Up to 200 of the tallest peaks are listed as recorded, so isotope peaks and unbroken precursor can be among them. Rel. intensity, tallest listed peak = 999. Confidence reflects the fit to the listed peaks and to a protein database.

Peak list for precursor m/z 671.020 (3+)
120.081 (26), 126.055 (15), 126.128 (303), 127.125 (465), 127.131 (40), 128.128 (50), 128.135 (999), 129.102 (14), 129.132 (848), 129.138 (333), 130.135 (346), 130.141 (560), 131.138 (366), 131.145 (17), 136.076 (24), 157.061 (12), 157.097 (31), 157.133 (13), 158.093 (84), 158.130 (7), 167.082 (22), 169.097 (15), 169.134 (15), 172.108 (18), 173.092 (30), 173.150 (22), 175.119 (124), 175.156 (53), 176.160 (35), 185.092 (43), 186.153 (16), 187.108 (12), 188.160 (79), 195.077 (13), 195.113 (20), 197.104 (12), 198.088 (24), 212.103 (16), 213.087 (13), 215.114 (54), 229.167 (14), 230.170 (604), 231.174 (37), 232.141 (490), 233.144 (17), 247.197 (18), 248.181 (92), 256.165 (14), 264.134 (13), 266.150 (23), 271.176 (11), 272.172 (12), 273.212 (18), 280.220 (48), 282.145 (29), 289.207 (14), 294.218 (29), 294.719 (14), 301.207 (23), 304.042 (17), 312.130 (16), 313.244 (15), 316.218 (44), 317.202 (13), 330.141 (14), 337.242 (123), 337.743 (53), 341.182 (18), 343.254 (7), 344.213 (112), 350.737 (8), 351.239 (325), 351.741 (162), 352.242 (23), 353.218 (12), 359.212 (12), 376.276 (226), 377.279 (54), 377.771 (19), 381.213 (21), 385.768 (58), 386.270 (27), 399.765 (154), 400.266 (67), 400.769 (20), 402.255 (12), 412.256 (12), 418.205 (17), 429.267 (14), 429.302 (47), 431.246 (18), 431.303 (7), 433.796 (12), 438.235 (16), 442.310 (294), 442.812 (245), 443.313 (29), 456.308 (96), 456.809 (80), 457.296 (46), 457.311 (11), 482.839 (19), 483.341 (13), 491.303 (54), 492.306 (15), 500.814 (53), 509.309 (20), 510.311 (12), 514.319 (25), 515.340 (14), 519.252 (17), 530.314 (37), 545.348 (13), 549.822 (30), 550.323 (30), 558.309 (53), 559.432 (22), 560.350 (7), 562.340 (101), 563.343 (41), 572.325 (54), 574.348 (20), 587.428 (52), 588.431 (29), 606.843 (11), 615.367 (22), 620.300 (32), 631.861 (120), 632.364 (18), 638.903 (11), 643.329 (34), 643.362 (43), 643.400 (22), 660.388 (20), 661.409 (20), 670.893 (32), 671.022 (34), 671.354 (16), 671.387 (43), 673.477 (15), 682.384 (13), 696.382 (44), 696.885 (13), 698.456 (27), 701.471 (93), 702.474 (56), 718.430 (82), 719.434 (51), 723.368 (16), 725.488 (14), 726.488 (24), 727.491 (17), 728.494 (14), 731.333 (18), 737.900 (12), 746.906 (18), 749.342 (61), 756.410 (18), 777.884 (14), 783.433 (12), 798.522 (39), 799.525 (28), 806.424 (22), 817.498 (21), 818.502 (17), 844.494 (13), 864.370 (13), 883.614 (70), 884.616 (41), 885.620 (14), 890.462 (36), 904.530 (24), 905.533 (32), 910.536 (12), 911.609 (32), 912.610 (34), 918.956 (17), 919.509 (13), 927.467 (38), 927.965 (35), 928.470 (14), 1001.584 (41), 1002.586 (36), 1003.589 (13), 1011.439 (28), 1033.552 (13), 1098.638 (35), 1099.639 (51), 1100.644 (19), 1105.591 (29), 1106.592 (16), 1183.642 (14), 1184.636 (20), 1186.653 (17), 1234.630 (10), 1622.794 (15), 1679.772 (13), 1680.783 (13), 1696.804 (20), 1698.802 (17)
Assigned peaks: {"175.119": "y1", "232.141": "y2", "418.205": "y4", "519.252": "y5", "620.300": "y6", "749.342": "y7", "864.370": "y8", "1011.439": "y9", "777.884": "y12(2+)", "344.213": "b1", "457.296": "b2", "514.319": "b3", "643.362": "b4", "500.814": "b5(2+)", "574.348": "b6(2+)", "631.861": "b7(2+)", "696.382": "b8(2+)", "746.906": "b9(2+)", "890.462": "b12(2+)", "158.093": "y1-NH3", "215.114": "y2-NH3", "330.141": "y3-NH3", "731.333": "y7-H2O", "737.900": "b9-H2O(2+)", "316.218": "a1", "429.302": "a2", "615.367": "a4", "671.022": "precursor(3+)", "120.081": "immonium F", "230.170": "tag ion", "126.128": "reporter ion", "127.125": "reporter ion", "127.131": "reporter ion", "128.128": "reporter ion", "128.135": "reporter ion", "129.132": "reporter ion", "129.138": "reporter ion", "130.135": "reporter ion", "130.141": "reporter ion", "131.138": "reporter ion", "131.145": "reporter ion", "231.174": "tag ion+i", "233.144": "y2+i", "632.364": "b7(2+)+i", "671.354": "precursor(3+)+i", "696.885": "b8(2+)+i"}
Call: [TMT6plex]-NLGEK[TMT6plex]FDETTADGR
Certainty: 0.99
Calculated mass: 2010.0424 Da; Matched intensity: 55%; Bonds covered: 12 of 13; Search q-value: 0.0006; Protein: Fatty acid-binding protein 5 (Fabp5, Q05816); Protein positions: 68-81; Organism: Mus musculus; Measured neutral mass: 2010.038 Da

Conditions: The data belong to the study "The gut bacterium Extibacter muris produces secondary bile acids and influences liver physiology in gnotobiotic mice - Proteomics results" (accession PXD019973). This one is from Mus musculus. Experimental condition: material: liver. Digestion was done with trypsin. Instrument for these spectra: Q Exactive HF.